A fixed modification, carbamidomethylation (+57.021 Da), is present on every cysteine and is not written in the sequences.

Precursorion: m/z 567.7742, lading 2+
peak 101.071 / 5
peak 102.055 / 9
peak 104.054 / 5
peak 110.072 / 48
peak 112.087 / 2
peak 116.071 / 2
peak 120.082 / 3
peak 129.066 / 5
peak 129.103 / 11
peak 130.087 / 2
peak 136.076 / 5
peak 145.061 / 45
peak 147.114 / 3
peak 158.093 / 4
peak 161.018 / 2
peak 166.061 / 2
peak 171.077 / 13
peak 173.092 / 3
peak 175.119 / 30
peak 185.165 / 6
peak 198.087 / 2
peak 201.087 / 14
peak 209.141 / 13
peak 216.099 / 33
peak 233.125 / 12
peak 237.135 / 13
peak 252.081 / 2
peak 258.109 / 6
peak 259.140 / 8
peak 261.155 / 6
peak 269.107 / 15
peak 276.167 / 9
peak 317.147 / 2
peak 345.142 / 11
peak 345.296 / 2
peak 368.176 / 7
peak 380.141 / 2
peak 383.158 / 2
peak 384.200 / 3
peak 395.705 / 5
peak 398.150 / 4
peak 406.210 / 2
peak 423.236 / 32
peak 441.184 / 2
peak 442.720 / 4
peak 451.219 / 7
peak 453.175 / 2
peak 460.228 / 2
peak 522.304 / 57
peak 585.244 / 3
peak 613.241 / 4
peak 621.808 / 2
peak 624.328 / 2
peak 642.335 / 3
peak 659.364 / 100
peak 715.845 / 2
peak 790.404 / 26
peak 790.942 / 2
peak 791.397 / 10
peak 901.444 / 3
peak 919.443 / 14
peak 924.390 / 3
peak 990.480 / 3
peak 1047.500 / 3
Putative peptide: SGAEMHVFTR
How sure: confident, 99%
Not ruled out: nothing close
Elemental formula: C48H75N15O15S
Mass error: +4.5 ppm
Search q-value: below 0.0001
Protein: NAD(P)-dependent oxidoreductase (ykwC, A0A0B7GUF0)
Measured neutral mass: 1133.534 Da
Annotation:
  175.119 y1
  276.167 y2
  423.236 y3
  522.304 y4
  659.364 y5
  790.404 y6
  395.705 y6++
  919.443 y7
  460.228 y7++
  990.480 y8
  1047.500 y9
  145.061 b2
  216.099 b3
  345.142 b4
  613.241 b6
  158.093 y1-NH3
  259.140 y2-NH3
  406.210 y3-NH3
  642.335 y5-NH3
  901.444 y7-H2O
  451.219 y7-H2O++
  198.087 b3-H2O
  317.147 a4
  585.244 a6
  101.071 internal-GA-CO
  129.066 internal-GA
  173.092 internal-AE-CO
  201.087 internal-AE
  209.141 internal-HV-CO
  237.135 internal-HV
  258.109 internal-GAE
  269.107 internal-MH
  368.176 internal-MHV
  380.141 internal-EMH-H2O
  398.150 internal-EMH
  102.055 immonium E
  104.054 immonium M
  110.072 immonium H
  112.087 immonium R-NH3
  120.082 immonium F

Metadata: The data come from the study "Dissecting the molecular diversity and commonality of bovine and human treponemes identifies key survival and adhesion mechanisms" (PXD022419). Peptides were generated by digestion with trypsin. Instrument: Q Exactive.